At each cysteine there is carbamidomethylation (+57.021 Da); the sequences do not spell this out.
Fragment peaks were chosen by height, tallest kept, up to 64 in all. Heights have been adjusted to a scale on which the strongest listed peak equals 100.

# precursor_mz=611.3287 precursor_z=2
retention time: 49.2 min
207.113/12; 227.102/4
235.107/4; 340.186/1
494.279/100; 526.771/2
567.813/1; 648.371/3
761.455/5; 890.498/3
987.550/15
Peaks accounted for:
y6: 648.371
y7 +I: 761.455
y8 +E: 890.498
y9 +P: 987.550
y9(2+): 494.279
y10(2+) +F: 567.813
b2 +SF: 235.107
a2: 207.113
int PE: 227.102
int PEI: 340.186
Top candidate: SFPEISFLGPK
Confidence in the match: near certain
Chemical formula: C59H88N12O16
Calculated monoisotopic mass: 1220.6441 Da
Error: -1.0 ppm

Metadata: The peptide ions were fragmented by HCD. Sample: chemically synthesised peptides.